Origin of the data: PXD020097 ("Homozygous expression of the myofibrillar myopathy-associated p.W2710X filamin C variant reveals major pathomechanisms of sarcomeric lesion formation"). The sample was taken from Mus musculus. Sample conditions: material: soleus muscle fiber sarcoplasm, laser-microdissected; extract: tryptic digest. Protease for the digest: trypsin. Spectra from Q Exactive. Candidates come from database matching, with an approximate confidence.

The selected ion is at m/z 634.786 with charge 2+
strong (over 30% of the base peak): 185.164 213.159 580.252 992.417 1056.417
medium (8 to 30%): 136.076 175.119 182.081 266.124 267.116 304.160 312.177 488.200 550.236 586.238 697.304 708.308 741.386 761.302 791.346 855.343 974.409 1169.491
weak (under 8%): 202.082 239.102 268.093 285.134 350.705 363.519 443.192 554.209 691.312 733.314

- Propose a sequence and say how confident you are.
  * VLSNM[Oxidation]GAHFGGY | 90%

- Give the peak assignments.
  {"a2+": 185.164, "y10+": 1056.417, "y10-CH4SO+": 992.417, "y5+": 580.252, "b2+": 213.159, "y7+": 708.308, "imm. Y": 136.076, "y8+": 855.343, "y1+": 182.081, "internal-GAH": 266.124, "y11+": 1169.491, "y8-CH4SO+": 791.346, "y4+": 443.192, "y2+": 239.102, "internal-HF": 285.134, "internal-SN": 202.082}

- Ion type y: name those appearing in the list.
  y1, y2, y4, y5, y7, y8, y10 and y11.

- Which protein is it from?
  Troponin T, slow skeletal muscle (Tnnt1, O88346), residues 153 to 164.

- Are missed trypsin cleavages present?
  Zero.

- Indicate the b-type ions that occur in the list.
  b2.